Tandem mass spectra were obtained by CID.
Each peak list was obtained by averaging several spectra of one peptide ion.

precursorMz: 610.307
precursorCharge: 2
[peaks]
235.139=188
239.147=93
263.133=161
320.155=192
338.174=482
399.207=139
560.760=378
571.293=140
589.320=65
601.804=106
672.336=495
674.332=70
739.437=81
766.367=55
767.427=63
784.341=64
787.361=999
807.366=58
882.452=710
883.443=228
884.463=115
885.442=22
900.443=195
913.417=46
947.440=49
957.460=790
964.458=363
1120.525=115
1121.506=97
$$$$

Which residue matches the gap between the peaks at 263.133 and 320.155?
A difference of 57.022 is observed; it matches glycine (G), residue mass 57.021.

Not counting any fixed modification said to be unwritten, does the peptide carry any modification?
No, there is none to report.

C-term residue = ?
The residue is arginine (R).

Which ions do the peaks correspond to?
399.207,y3+
571.293,y5+
672.336,y6+
787.361,y7+
900.443,y8+
957.460,y9+
1120.525,y10+
560.760,y10++
263.133,b2+
320.155,b3+
882.452,y8-H2O+
883.443,y8-NH3+
235.139,a2+
601.804,prec-NH3++

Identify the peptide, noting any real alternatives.
VYGIDTTASHR
Estimated probability: 99%

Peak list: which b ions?
b2 and b3.

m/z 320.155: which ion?
What appears at m/z 320.155 is b3+, namely the first 3 residues (VYG), charge 1+.

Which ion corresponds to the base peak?
m/z 787.361 is labelled y7+, which refers to the last 7 residues (DTTASHR), charge 1+.

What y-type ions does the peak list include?
y3, y5, y6, y7, y8, y9 and y10.